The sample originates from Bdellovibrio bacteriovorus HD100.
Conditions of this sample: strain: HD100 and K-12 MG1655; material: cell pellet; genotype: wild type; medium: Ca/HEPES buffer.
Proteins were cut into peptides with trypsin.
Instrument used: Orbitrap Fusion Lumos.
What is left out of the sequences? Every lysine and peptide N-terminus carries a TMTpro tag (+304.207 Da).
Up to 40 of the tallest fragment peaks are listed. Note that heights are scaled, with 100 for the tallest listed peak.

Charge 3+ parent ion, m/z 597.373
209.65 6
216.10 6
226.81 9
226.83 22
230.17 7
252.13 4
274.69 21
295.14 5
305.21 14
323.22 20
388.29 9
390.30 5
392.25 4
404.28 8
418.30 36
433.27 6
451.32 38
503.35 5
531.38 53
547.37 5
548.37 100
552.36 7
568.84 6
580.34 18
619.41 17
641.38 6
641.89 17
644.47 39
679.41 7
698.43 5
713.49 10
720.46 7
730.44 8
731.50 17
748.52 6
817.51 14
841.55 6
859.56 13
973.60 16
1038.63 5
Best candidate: LLISQNPTAPK, very strong
Formula: C69[13C]14H142N16[15N]4O22; Calculated monoisotopic mass: 1789.0959 Da; Bonds covered: 10 of 10; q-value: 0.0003; Precursor neutral mass: 1789.097 Da; Residues whose order the peaks leave open: none
Explained peaks:
m/z 216.10: int SQ
m/z 274.69: y2²⁺
m/z 305.21: tag ion
m/z 390.30: a1
m/z 418.30: b1
m/z 451.32: y1
m/z 531.38: b2
m/z 548.37: y2
m/z 619.41: y3
m/z 644.47: b3
m/z 713.49: b4-H2O
m/z 720.46: y4
m/z 731.50: b4
m/z 817.51: y5
m/z 841.55: b5-H2O
m/z 859.56: b5
m/z 973.60: b6